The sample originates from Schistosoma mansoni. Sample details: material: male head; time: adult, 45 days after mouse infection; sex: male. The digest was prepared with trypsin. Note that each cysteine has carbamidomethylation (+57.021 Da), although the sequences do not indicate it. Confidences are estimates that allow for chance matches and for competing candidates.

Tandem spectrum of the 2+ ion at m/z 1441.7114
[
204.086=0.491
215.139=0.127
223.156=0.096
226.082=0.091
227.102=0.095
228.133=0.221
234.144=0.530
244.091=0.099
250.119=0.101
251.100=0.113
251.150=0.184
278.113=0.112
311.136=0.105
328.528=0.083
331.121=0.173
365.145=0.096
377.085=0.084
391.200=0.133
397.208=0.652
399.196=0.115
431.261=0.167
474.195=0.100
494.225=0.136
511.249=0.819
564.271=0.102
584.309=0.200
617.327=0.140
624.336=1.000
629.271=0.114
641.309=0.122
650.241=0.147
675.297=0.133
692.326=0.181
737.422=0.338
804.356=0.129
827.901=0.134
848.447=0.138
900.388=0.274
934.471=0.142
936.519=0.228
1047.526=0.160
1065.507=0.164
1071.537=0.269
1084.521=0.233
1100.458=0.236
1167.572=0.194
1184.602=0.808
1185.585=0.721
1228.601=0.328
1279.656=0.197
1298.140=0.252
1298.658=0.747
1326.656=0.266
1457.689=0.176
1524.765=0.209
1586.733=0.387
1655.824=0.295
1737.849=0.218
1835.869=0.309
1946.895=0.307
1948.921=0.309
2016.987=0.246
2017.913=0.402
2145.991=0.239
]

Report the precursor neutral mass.
2881.408 Da, the result of (m/z minus 1.00728) times 2.

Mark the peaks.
{"y2+ +SK": 234.144, "y3+ +Y": 397.208, "y4+ +N": 511.249, "y5+ +L": 624.336, "y6+ +I": 737.422, "y8+ +AQ": 936.519, "y10+ +YE": 1228.601, "y15+": 1835.869, "b2+ +LT": 215.139, "b6+": 692.326, "b9+ +ELL": 1047.526, "b10+ +H": 1184.602, "b14++": 827.901, "b16+ +YE": 1946.895, "b17+ +A": 2017.913, "b18+ +Q": 2145.991, "y4-NH3+": 494.225, "y7-NH3+": 848.447, "b6-NH3+": 675.297, "b7-NH3+": 804.356, "b10-NH3+": 1167.572, "b11-H2O+": 1279.656, "int(LH-CO)": 223.156, "int(EN-H2O)": 226.082, "int(IN)": 228.133, "int(EN)": 244.091, "int(NY-CO)": 250.119, "int(YS)": 251.100, "int(LH)": 251.150, "int(NY)": 278.113, "int(NYS)": 365.145}

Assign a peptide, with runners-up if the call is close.
LTSENFELLHINQDYEAQILNYSK
Estimated confidence: 98%

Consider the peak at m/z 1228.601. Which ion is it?
You are looking at y10+ at m/z 1228.601, which corresponds to the last 10 residues (YEAQILNYSK), charge 1+.

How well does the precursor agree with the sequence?
Computed m/z 1441.7140, giving -1.8 ppm error.

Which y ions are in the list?
y2, y3, y4, y5, y6, y8, y10 and y15.

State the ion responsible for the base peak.
m/z 624.336 corresponds to y5+, i.e. the last 5 residues (LNYSK), charge 1+.